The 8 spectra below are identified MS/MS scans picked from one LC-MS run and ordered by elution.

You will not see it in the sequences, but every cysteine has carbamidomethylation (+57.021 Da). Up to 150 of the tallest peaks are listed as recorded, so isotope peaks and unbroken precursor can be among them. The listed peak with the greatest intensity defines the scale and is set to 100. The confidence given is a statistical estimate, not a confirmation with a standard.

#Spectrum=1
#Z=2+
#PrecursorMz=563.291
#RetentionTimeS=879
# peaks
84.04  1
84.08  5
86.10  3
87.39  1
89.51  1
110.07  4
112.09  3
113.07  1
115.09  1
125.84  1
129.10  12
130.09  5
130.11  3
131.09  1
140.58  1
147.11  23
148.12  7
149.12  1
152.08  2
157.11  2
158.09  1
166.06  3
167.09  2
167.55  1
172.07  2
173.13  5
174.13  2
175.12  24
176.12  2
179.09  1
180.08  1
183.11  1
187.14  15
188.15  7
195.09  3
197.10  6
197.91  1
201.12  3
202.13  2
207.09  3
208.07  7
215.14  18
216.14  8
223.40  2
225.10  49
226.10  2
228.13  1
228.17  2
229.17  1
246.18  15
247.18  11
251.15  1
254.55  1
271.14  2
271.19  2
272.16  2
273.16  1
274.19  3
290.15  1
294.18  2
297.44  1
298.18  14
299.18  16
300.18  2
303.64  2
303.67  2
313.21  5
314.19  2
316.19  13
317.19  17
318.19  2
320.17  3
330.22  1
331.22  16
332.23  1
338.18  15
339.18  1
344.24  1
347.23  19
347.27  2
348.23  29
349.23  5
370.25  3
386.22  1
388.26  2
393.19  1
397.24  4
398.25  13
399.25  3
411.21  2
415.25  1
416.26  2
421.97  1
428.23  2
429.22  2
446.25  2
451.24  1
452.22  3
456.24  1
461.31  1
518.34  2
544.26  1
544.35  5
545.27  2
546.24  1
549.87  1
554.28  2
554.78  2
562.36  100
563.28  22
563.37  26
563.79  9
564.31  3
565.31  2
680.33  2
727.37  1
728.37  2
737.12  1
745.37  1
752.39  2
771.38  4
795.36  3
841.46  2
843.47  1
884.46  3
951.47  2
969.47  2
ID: SHLNLDDRR (99%)
Peaks accounted for:
b2	225.10
y1	175.12
y2	331.22
b3	338.18
a2	197.10
y2-H2O	313.21
imm H	110.07
y6-NH3	771.38
b7	795.36
y7-NH3	884.46
imm L/I	86.10
imm R-NH3	112.09
b4	452.22
b2-H2O	207.09
b3-H2O	320.17
b6	680.33
y2-NH3	314.19
b8	951.47
y3-H2O	428.23
b2+i	226.10
y1-H2O	157.11
y3	446.25
precursor-H2O²⁺	554.28
y1+i	176.12
y3-NH3	429.22
precursor-NH3²⁺	554.78
y7²⁺	451.24
y1-NH3	158.09
internal LNLD	456.24
y2+i	332.23
b3+i	339.18

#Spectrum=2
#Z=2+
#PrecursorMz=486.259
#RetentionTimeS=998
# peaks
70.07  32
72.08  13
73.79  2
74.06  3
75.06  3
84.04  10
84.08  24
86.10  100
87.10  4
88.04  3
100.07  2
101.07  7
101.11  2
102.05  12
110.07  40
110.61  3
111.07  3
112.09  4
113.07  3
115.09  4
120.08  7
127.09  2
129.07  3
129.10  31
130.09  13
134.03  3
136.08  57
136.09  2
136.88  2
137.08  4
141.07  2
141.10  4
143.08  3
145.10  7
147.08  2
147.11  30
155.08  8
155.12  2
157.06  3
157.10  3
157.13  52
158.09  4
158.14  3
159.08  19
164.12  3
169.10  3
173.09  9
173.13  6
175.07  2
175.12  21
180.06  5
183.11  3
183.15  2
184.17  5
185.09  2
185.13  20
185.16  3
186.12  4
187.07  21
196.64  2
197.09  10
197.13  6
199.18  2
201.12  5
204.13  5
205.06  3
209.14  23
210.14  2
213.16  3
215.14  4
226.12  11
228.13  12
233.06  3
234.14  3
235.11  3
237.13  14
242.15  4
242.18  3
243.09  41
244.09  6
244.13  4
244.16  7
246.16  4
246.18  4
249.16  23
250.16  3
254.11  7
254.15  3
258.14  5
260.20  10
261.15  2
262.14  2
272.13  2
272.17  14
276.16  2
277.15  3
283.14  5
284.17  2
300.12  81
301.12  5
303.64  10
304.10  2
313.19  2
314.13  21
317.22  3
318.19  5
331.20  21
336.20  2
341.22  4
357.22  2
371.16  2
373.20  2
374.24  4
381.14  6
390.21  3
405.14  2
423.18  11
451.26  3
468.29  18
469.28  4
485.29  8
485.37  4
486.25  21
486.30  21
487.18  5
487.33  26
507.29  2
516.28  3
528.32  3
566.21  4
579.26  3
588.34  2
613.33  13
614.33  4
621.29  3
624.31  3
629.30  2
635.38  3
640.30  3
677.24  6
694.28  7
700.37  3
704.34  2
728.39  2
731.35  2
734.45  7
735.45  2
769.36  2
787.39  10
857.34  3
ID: ALSSPGQPSK (99%)
Peaks accounted for:
imm L/I	86.10
a2	157.13
imm P	70.07
y1-H2O	129.10
y1	147.11
imm K-NH3	84.08
y3	331.20
b2	185.13
y1-NH3	130.09
y6	613.33
imm Q-NH3	84.04
y8	787.39
imm Q	101.07
a3	244.16
internal SSP-H2O	254.11
internal PGQ	283.14
imm L/I+i	87.10
y6+i	614.33
a2+i	158.14
y2	234.14
y5	516.28
b3-H2O	254.15
y7	700.37
internal SSP	272.13
y3-H2O	313.19
imm K	101.11

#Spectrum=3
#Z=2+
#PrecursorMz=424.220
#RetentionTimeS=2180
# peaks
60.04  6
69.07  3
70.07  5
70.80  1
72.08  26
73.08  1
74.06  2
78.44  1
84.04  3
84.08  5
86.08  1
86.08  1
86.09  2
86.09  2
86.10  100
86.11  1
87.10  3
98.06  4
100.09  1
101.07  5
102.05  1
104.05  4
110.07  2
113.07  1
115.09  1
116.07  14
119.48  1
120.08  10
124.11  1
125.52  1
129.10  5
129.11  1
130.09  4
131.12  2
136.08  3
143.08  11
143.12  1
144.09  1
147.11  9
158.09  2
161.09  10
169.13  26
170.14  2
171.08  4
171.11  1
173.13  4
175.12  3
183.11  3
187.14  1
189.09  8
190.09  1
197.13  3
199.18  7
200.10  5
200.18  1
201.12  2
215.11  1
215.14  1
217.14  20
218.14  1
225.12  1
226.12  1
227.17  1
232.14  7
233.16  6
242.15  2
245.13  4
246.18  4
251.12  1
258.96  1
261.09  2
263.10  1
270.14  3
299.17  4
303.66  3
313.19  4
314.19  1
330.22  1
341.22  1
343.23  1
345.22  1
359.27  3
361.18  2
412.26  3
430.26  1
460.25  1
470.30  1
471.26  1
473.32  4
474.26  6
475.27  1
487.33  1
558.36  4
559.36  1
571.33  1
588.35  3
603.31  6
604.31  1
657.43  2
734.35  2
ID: IMELEGR (99%)
Peaks accounted for:
imm L/I	86.10
a2	217.14
y2	232.14
y5	603.31
y4	474.26
imm M	104.05
b2	245.13
y1	175.12
imm L/I+i	87.10
imm E-H2O	84.04
y3	361.18
y6	734.35
y1-NH3	158.09
y5+i	604.31
y4+i	475.27
a2+i	218.14
y2-NH3	215.11
imm E	102.05
imm R	129.11

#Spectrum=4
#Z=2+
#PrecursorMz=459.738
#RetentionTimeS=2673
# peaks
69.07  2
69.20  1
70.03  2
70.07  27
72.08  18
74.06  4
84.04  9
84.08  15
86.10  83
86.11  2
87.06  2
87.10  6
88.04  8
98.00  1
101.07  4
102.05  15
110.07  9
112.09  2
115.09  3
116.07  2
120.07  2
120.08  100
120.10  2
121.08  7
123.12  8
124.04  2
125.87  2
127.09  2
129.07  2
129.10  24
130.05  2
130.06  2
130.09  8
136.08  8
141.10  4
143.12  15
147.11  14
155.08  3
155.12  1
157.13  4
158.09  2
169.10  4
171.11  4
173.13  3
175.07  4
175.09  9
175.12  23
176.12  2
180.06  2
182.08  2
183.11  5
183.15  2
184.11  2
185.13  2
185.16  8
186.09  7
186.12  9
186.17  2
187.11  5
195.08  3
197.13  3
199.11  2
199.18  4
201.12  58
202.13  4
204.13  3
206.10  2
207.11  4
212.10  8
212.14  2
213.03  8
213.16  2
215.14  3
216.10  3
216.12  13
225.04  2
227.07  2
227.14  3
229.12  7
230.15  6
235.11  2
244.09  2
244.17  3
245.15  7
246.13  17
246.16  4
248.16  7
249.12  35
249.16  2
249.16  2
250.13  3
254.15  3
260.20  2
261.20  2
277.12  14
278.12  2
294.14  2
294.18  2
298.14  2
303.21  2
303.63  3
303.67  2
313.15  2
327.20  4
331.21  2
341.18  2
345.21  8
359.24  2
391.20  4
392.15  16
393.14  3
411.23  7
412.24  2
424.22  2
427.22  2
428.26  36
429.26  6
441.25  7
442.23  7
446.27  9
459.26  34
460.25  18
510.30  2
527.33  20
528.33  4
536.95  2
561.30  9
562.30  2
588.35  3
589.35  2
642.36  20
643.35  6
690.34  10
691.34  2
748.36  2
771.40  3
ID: FEDVPGVR (99%)
Peaks accounted for:
imm F	120.08
y4	428.26
a2	249.12
imm P	70.07
y1	175.12
y6	642.36
y5	527.33
imm V	72.08
b3	392.15
imm E	102.05
b2	277.12
imm E-H2O	84.04
imm D	88.04
y4-NH3	411.23
imm F+i	121.08
y4+i	429.26
y6+i	643.35
y5+i	528.33
internal VPG	254.15
a2+i	250.13
y7	771.40
y4-NH3+i	412.24
imm R-NH3	112.09
y1+i	176.12
b2+i	278.12
y1-NH3	158.09
y3	331.21
y5-NH3	510.30

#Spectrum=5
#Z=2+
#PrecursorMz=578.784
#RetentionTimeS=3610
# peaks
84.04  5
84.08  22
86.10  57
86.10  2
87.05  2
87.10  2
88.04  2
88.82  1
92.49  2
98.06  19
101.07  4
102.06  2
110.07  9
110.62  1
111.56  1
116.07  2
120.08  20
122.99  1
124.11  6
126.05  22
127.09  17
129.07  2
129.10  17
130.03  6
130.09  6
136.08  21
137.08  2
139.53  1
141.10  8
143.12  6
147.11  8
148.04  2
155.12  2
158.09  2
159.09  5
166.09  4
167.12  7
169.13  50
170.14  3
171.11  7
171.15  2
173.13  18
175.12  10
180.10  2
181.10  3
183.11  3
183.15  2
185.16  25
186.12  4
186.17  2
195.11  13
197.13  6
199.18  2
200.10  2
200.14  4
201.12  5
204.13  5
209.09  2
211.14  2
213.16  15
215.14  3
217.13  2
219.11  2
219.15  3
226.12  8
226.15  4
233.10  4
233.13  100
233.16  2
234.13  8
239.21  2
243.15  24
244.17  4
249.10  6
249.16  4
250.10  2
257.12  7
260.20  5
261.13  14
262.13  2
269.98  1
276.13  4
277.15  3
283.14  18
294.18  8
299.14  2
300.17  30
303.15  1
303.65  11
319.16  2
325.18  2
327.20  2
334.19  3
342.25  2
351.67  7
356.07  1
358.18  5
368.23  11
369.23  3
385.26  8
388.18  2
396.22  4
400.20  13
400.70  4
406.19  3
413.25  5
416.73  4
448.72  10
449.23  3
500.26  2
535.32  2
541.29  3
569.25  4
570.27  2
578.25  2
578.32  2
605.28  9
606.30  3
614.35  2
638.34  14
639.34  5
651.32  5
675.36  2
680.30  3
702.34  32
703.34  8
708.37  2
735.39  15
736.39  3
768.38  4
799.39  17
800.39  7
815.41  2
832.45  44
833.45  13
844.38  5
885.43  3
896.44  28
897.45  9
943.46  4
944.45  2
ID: M(+15.99)LPPPPM(+15.99)WR (99%)
Peaks accounted for:
a2	233.13
imm L/I	86.10
y7-CH4SO	832.45
y5	702.34
y7	896.44
y6	799.39
y6-CH4SO	735.39
y5-CH4SO	638.34
b2	261.13
y7-CH4SO+i	833.45
y6²⁺	400.20
y7²⁺	448.72
y1	175.12
y7+i	897.45
y4	605.28
b3-CH4SO	294.18
y5+i	703.34
a2+i	234.13
y6+i	800.39
y5²⁺	351.67
b2-CH4SO	197.13
b3	358.18
imm W	159.09
y5-CH4SO+i	639.34
y7-CH4SO²⁺	416.73
y6²⁺+i	400.70
y4-CH4SO	541.29
y6-CH4SO+i	736.39
imm L/I+i	87.10
b2+i	262.13
precursor-NH3²⁺	570.27
y1-NH3	158.09
y4²⁺	303.15

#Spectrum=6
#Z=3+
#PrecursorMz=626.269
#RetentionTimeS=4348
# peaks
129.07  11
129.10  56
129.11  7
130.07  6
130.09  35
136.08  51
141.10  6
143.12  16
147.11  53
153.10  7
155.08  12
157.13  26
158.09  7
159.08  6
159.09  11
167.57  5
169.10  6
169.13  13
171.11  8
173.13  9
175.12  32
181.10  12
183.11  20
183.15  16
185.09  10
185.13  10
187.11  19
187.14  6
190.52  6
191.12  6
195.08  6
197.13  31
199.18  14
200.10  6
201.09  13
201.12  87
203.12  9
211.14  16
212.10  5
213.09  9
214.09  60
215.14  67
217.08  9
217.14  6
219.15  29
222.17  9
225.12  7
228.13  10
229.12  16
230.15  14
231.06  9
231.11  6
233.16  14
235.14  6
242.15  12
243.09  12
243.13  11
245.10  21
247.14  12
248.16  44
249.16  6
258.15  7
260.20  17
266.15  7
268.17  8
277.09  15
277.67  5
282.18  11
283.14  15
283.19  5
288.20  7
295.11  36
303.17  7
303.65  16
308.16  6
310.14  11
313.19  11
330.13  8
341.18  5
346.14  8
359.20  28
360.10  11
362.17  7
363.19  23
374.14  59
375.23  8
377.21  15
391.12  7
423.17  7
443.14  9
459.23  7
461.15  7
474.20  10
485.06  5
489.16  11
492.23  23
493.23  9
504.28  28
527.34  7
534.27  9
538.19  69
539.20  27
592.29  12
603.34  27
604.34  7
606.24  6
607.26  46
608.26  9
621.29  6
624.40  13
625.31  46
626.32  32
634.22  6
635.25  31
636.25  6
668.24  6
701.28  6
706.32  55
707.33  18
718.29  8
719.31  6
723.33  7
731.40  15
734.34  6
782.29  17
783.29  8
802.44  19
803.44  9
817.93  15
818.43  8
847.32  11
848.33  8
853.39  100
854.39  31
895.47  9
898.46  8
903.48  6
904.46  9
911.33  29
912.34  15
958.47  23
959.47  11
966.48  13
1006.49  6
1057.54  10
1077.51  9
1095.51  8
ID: FM(+15.99)QDPM(+15.99)EIFVDDETK (99%)
Peaks accounted for:
y7	853.39
b4	538.19
internal PM(+15.99)E	374.14
y1-H2O	129.10
y6	706.32
y1	147.11
y5	607.26
y2	248.16
b2	295.11
y1-NH3	130.09
b5	635.25
y7+i	854.39
b7	911.33
y3-H2O	359.20
b4+i	539.20
y4	492.23
y6+i	707.33
b6	782.29
b7+i	912.34
y3	377.21
y2-H2O	230.15
y8	966.48
b7-CH4SO	847.32
internal DDE	360.10
internal DPM(+15.99)E	489.16
b4-CH4SO	474.20
y4+i	493.23
y5+i	608.26
y9-H2O	1077.51
internal VDD	330.13
b6+i	783.29
b7-CH4SO+i	848.33
y9	1095.51
internal M(+15.99)QD	391.12
b3	423.17
internal DDET	461.15
internal FVD	362.17
y2+i	249.16
y12-NH3²⁺	719.31
b5+i	636.25
b2-CH4SO	231.11

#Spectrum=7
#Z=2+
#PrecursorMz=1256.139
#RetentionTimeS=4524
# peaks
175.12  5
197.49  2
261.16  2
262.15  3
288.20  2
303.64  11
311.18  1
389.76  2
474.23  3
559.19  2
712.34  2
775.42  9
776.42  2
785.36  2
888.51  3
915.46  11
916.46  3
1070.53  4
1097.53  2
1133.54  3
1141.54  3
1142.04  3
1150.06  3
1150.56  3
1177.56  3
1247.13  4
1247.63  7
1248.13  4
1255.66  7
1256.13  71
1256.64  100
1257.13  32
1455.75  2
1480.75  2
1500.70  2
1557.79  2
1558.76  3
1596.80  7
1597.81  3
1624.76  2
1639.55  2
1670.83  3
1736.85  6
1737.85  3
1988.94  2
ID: LVPGRHDIAFVEFDNEVQAGAAR (90%)
Peaks accounted for:
precursor²⁺+i	1256.64
precursor²⁺	1256.13
y9	915.46
b7	775.42
precursor-NH3²⁺	1247.63
b14	1596.80
y16	1736.85
y1	175.12
precursor-NH3²⁺+i	1248.13
precursor-H2O²⁺	1247.13
y21²⁺+i	1150.56
b14+i	1597.81
b8	888.51
y21-NH3²⁺	1141.54
y21-NH3²⁺+i	1142.04
y21²⁺	1150.06
b21²⁺	1133.54
y11	1177.56
y16+i	1737.85
b7+i	776.42
y18	1988.94
internal PGR	311.18

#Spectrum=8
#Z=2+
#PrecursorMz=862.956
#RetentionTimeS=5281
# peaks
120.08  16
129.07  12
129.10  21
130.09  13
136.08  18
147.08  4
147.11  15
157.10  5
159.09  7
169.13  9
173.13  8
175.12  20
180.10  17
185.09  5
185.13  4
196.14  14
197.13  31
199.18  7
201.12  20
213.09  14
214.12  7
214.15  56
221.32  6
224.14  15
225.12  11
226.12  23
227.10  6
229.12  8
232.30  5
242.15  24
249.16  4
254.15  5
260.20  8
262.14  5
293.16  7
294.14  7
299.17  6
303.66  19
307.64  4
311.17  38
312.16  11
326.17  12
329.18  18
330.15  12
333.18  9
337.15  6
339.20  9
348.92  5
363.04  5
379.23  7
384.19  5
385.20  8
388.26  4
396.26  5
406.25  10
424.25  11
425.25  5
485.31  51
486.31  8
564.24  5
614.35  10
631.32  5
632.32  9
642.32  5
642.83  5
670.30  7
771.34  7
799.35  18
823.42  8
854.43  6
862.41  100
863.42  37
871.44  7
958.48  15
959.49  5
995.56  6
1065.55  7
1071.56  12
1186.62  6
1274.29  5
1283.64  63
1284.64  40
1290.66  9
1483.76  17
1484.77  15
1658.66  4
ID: QISLPDLSQEEPQLK (99%)
Peaks accounted for:
y11	1283.64
a2	214.15
y4	485.31
y11+i	1284.64
b3-H2O	311.17
b2	242.15
internal PQ	226.12
y1-H2O	129.10
internal IS	201.12
b3	329.18
y13	1483.76
b2-H2O	224.14
y8	958.48
y1	147.11
y13+i	1484.77
internal PD	213.09
y1-NH3	130.09
y9	1071.56
internal LPD	326.17
b4-H2O	424.25
b2-NH3	225.12
b3-NH3	312.16
y5	614.35
internal PQL	339.20
y4+i	486.31
internal IS-CO	173.13
internal DL	229.12
y2	260.20
y7	871.44
internal PDLSQE	670.30
internal EP	227.10
internal PD-CO	185.09
y11²⁺	642.32

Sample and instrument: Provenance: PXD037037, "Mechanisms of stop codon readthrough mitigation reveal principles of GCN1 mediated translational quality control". Species listed for the study: Caenorhabditis elegans and Homo sapiens. Enzymatic digestion was performed using trypsin. Setup: Q Exactive HF, HCD.